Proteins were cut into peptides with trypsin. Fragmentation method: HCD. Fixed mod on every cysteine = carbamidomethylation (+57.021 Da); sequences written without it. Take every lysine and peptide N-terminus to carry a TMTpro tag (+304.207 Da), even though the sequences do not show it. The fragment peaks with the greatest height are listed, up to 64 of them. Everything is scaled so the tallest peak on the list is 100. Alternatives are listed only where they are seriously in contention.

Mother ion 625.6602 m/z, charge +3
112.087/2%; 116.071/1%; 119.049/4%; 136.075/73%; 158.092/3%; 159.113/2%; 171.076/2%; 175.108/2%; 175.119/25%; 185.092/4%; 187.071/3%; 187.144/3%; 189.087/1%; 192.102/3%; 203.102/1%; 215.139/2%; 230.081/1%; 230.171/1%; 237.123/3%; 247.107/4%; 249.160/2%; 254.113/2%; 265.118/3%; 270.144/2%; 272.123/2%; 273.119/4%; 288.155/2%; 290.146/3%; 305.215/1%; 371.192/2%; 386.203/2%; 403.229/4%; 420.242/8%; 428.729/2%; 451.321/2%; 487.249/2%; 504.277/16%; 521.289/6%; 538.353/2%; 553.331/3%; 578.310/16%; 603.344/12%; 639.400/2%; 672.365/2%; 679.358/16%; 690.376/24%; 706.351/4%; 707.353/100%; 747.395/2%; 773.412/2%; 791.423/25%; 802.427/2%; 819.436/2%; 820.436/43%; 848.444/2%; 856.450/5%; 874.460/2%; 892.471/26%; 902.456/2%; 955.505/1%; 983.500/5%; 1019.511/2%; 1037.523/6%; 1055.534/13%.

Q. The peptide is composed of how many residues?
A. The peptide is 14 residues long.

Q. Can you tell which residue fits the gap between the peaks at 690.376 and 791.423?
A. A residue mass of 101.048, that of threonine (T), matches the observed gap of 101.047.

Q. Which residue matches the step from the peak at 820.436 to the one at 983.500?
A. Observed difference: 163.064. Matching residue: tyrosine (Y). Residue mass: 163.063.

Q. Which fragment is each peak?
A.
ion	m/z
b4+	707.353
imm Y	136.075
b5+	820.436
y8+	892.471
y1+	175.119
y7+	791.423
y6+	690.376
a4+	679.358
b3+	578.310
y4+	504.277
y9+	1055.534
y5+	603.344
b1+	420.242
y9-H2O+	1037.523
b2+	521.289
b6+	983.500
y2-NH3+	273.119
y3+	403.229
internal TT-H2O	185.092
internal YT-H2O	247.107
internal YT-CO	237.123
internal YT	265.118
y2+	290.146
y1-NH3+	158.092
internal TL-CO	187.144
internal GE	187.071
internal TSV-H2O	270.144
y3-NH3+	386.203
y4-NH3+	487.249
y8-H2O+	874.460
internal TSV	288.155
y7-H2O+	773.412
internal TL	215.139
internal TS-H2O	171.076
y6-H2O+	672.365
b5-H2O+	802.427
internal TT-CO	175.108
imm R-NH3	112.087
internal TT	203.102
tag ion	305.215
internal TS	189.087
a6+	955.505

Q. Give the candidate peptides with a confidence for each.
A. DTGEIYTTSVTLDR
Posterior probability: 99%
Alternative assignments: none

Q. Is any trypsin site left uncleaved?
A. No missed cleavages.

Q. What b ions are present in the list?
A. b1, b2, b3, b4, b5 and b6.